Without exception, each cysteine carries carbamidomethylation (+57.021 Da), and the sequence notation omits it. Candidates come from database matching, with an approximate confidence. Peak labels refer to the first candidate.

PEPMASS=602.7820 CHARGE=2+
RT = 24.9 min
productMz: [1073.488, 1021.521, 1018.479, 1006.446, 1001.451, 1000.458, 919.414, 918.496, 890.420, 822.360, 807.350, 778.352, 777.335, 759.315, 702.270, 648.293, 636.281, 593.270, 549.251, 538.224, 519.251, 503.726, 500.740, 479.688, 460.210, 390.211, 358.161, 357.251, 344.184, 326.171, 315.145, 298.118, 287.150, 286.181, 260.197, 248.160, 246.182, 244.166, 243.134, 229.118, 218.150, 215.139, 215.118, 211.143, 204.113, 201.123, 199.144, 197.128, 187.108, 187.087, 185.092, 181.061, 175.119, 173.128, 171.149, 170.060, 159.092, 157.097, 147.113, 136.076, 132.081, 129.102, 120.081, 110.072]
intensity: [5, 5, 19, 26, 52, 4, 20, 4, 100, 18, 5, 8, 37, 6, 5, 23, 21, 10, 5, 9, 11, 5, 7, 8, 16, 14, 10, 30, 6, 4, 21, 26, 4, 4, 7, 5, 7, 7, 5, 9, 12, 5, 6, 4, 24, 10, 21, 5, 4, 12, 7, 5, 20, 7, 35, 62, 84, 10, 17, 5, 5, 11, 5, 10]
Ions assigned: y1 at 175.119, y3 at 390.211, y4 at 519.251, y5 at 648.293, y6 at 777.335, y7 at 890.420, y8 at 1018.479, b2 at 315.145, y8-NH3 at 1001.451, y8-H2O(2+) at 500.740, b2-NH3 at 298.118, a2 at 287.150, int(LE-CO) at 215.139, int(LE) at 243.134, immonium W at 159.092
Peptide: WQLEEESQR
Est. probability: 0.99
Could also be: none
Modifications: none
Calculated monoisotopic mass: 1203.5520 Da
Measured neutral mass: 1203.549 Da
Order taken from the database: S7-Q8

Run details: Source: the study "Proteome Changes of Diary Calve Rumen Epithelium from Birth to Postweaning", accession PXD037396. Sample organism: Bos taurus. Experimental condition: strain: Holstein; material: rumen epithelium. Cleaved with trypsin. Instrument: Q Exactive HF (fragmentation by HCD).